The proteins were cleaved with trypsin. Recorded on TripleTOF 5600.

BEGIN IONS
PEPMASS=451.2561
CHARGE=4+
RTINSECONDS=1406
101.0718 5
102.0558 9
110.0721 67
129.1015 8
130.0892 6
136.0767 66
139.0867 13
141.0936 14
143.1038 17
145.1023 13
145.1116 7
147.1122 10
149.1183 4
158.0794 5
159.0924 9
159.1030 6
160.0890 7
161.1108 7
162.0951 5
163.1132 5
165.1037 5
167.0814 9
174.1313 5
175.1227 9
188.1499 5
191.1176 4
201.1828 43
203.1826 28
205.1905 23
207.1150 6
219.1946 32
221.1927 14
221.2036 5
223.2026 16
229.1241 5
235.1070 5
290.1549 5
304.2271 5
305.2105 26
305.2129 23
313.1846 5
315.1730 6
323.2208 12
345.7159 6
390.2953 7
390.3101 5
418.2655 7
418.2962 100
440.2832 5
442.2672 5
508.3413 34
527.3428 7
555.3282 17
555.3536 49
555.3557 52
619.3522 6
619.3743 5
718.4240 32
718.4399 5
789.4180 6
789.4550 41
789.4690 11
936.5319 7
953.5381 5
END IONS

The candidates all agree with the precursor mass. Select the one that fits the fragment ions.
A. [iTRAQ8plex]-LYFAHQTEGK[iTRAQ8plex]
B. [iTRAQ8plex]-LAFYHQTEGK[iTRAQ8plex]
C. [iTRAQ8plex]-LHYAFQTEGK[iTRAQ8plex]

C, peptide [iTRAQ8plex]-LHYAFQTEGK[iTRAQ8plex]. Matched b and y fragment ions: 3 for A, 3 for B and 6 for C.

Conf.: 0.99
Peak identities: Imm-Q (101.0718), Imm-E (102.0558), Imm-H (110.0721), Imm-Y (136.0767), int YA-CO (207.1150), int YA (235.1070), intact tag (305.2129), a(1) (390.2953), b(1) (418.2962), y(2) (508.3413), b(2) (555.3557), y(3)-H2O (619.3743), b(3) (718.4240), b(4) (789.4550), b(5) (936.5319)